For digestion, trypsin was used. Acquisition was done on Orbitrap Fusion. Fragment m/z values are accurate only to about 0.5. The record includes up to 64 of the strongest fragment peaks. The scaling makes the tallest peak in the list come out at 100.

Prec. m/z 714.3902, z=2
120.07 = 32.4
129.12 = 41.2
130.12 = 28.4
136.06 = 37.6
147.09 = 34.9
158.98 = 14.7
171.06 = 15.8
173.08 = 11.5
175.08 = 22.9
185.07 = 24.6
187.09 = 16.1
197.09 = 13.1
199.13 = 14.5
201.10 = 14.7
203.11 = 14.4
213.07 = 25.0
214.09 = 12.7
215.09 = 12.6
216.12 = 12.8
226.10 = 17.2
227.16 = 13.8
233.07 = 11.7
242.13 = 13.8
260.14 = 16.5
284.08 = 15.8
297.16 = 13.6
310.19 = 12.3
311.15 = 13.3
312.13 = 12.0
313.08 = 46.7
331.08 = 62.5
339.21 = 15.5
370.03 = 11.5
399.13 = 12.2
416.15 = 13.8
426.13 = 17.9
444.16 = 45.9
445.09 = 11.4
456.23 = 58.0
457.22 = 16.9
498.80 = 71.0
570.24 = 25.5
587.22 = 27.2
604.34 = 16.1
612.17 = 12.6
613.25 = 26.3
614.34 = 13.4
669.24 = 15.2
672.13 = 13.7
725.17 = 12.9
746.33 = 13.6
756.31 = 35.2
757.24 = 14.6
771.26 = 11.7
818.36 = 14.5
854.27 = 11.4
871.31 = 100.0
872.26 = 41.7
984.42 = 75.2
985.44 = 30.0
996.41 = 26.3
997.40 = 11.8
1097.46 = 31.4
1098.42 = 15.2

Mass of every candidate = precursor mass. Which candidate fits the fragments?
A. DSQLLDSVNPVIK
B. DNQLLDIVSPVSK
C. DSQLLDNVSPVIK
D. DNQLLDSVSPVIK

Candidate A: DSQLLDSVNPVIK.

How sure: confident
Fragment ions: 129.12 [y1-H2O], 147.09 [y1], 175.08 [a2], 185.07 [b2-H2O], 203.11 [b2], 242.13 [y2-H2O], 260.14 [y2], 313.08 [b3-H2O], 331.08 [b3], 416.15 [a4], 426.13 [b4-H2O], 444.16 [b4], 445.09 [b4 isotope], 456.23 [y4], 457.22 [y4 isotope], 570.24 [y5], 613.25 [y11 2+], 669.24 [y6], 672.13 [b6], 756.31 [y7], 757.24 [y7 isotope], 871.31 [y8], 872.26 [y8 isotope], 984.42 [y9], 985.44 [y9 isotope], 1097.46 [y10], 1098.42 [y10 isotope]